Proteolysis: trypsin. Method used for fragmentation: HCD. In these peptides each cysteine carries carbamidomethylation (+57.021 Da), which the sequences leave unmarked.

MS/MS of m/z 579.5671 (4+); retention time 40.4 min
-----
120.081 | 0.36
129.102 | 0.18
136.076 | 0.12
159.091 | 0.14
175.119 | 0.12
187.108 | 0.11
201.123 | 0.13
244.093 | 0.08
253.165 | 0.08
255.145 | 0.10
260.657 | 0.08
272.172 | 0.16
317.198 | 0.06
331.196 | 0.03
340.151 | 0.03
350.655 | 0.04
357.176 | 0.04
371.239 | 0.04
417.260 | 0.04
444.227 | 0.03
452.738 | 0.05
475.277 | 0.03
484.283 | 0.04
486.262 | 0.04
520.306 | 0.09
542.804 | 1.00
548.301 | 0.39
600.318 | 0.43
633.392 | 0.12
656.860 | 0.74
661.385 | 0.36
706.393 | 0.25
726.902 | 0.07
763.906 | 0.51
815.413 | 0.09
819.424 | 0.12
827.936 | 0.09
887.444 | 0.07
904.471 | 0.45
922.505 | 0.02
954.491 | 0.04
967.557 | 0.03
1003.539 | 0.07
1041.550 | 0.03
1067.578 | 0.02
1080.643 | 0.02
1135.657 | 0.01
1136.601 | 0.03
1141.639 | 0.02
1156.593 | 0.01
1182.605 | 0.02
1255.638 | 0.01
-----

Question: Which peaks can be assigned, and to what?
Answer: 175.119: y1 | 272.172: y2 | 371.239: y3 | 815.413: y7 | 486.262: y8^2+ | 542.804: y9^2+ | 600.318: y10^2+ | 656.860: y11^2+ | 706.393: y12^2+ | 763.906: y13^2+ | 827.936: y14^2+ | 417.260: b3 | 548.301: b4 | 661.385: b5 | 331.196: b5^2+ | 904.471: b7 | 452.738: b7^2+ | 1003.539: b8 | 255.145: y2-NH3 | 954.491: y8-NH3 | 1067.578: y9-NH3 | 1182.605: y10-NH3 | 819.424: y14-NH3^2+ | 253.165: b2-NH3 | 887.444: b7-NH3 | 444.227: b7-NH3^2+ | 520.306: a4 | 633.392: a5 | 244.093: internal-QD | 357.176: internal-LQD | 120.081: imm(F) | 159.091: imm(W)

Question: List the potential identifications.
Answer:
1) IRFMLQDVLDLRGSNWVPR (very high, 99%)

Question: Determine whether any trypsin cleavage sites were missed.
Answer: 2: after R2 and R12.

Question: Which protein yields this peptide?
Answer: Eukaryotic translation initiation factor 4 gamma 1 (EIF4G1, Q04637), residues 975 to 993.

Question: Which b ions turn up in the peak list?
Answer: b3, b4, b5, b7 and b8.

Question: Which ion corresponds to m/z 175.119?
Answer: m/z 175.119, ion y1, the last residue (R), charge 1+.